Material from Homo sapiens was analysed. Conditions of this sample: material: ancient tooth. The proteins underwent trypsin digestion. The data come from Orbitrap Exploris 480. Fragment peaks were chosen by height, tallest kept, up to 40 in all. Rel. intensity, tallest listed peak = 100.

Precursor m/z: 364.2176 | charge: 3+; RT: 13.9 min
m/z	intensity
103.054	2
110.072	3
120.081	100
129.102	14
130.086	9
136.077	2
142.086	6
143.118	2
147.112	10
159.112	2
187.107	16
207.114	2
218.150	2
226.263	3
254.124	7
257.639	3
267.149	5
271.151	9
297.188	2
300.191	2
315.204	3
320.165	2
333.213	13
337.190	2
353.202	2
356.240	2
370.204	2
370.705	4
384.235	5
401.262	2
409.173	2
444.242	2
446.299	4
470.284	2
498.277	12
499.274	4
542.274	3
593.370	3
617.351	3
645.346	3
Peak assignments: 120.08 imm F; 129.10 y1-H2O; 130.09 y1-NH3; 136.08 b2^2+; 147.11 y1; 254.12 b2-NH3; 271.15 b2; 297.19 y4^2+; 300.19 LK[Carboxymethyl] internal; 315.20 y2-H2O; 333.21 y2; 356.24 a3; 384.24 b3; 446.30 y3; 470.28 a4; 498.28 b4; 593.37 y4; 617.35 a5; 645.35 b5
Possible peptides:
- NRLNFLK[Carboxymethyl]K - more likely than not, 75%
- other - less likely, 25%